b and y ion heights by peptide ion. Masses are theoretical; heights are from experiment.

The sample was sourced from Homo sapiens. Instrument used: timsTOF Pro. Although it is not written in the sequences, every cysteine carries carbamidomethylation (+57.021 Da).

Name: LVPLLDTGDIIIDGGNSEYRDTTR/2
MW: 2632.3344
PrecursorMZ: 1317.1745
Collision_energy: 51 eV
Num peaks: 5
377.21 35 y3+
492.24 92 y4+
536.38 38 b5+
924.50 47 b9+
1255.57 100 y11+

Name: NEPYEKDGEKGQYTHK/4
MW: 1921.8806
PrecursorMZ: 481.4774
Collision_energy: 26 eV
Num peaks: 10
431.23 70 y7++
524.26 52 y9++
581.78 100 y10++
676.34 15 y5+
710.35 45 y12++
733.36 34 y6+
791.88 29 y13++
861.46 18 y7+
990.50 36 y8+
1047.52 15 y9+

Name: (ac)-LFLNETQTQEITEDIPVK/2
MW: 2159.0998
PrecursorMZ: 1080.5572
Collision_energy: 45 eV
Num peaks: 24
303.17 73 b2+
343.23 100 y3+
416.25 36 b3+
456.32 20 y4+
530.30 36 b4+
571.34 30 y5+
659.34 57 b5+
700.39 32 y6+
760.39 32 b6+
801.44 57 y7+
888.45 29 b7+
914.52 13 y8+
989.49 13 b8+
1043.56 29 y9+
1117.55 6 b9+
1171.62 22 y10+
1246.59 18 b10+
1272.67 59 y11+
1359.68 25 b11+
1400.73 23 y12+
1460.73 16 b12+
1501.77 23 y13+
1630.82 14 y14+
1704.80 25 b14+